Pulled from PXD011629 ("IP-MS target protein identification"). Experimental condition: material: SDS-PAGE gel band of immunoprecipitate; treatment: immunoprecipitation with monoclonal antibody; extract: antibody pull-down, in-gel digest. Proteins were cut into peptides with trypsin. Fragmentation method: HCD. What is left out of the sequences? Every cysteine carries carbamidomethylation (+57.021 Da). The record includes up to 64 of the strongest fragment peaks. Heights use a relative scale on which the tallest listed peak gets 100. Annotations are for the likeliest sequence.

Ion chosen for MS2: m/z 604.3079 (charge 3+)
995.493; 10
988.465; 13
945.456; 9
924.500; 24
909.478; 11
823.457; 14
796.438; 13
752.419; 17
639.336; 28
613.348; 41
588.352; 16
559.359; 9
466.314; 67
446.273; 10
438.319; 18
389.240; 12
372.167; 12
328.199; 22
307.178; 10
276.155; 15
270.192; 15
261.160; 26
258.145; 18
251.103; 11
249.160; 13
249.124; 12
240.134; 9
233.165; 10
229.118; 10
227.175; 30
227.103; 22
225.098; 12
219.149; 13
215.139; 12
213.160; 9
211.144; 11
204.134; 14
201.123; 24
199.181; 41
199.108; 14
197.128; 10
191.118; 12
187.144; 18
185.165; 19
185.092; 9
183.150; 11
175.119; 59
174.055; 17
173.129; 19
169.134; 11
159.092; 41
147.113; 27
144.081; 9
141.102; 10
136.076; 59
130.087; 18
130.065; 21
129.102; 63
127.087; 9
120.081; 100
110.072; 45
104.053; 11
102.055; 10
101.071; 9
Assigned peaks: 102.06 is imm(E) | 104.05 is imm(M) | 127.09 is b(2)-NH3++ | 129.10 is y(1)-H2O+ | 130.09 is y(1)-NH3+ | 136.08 is imm(Y) | 147.11 is y(1)+ | 175.12 is b(3)-H2O++ | 258.15 is y(2)-H2O+ | 270.19 is b(2)+ | 276.16 is y(2)+ | 307.18 is b(5)++ | 389.24 is y(3)+ | 438.32 is a(4)+ | 466.31 is b(4)+ | 613.35 is b(5)+ | 639.34 is y(5)+ | 752.42 is y(6)+ | 823.46 is y(7)+ | 988.47 is b(8)+ | 995.49 is b(9)-CH4SO+
Candidates, best first:
1) RLPVM(ox)MDEALSYLEK (99%)
Molecular formula: C79H131N19O25S2; Cleavages seen: 9 of 14; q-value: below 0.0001; Protein match: Dolichyl-phosphate beta-glucosyltransferase (ALG5, Q9Y673); Taxon: Homo sapiens